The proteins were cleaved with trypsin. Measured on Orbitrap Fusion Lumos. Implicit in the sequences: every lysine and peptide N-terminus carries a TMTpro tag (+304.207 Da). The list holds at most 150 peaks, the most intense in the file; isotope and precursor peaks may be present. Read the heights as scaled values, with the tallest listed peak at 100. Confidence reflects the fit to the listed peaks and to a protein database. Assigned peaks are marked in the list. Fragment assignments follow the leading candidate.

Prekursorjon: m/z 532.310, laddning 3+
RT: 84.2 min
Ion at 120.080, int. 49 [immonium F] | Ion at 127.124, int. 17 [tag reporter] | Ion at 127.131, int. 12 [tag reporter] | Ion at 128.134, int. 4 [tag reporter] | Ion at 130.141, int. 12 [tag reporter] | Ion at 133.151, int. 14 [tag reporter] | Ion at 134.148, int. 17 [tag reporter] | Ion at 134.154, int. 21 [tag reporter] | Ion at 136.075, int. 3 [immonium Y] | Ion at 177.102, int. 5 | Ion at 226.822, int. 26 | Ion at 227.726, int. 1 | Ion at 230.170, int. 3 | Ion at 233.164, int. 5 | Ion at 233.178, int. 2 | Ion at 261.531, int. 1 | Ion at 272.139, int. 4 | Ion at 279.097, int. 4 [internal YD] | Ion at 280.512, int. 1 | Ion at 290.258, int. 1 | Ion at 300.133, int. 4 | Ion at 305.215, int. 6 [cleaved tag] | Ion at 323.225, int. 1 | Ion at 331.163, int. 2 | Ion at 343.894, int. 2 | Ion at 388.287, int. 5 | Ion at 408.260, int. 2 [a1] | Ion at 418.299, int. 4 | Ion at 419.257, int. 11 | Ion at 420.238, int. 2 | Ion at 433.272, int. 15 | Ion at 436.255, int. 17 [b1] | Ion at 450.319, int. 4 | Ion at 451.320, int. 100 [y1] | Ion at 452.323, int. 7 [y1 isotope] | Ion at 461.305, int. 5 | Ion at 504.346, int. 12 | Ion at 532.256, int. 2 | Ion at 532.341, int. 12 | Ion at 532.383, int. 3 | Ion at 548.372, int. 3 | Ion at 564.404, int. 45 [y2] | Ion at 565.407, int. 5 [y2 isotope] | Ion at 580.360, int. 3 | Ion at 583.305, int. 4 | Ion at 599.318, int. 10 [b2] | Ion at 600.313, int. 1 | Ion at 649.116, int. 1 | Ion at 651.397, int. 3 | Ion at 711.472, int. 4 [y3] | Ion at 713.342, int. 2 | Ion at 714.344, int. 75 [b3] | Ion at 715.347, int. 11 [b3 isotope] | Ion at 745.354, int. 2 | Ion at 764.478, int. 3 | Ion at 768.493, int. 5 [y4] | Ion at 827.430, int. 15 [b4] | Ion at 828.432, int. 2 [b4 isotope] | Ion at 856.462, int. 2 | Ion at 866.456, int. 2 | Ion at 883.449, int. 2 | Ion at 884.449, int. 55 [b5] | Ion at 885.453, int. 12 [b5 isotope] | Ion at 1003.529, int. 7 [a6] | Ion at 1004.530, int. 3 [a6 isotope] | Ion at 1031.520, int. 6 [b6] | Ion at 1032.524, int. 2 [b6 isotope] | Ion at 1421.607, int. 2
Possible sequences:
1. MYDLGFIK, probability 99%
Mods: only the fixed ones; Precursor neutral mass: 1593.908 Da; Stretches of unproven order: none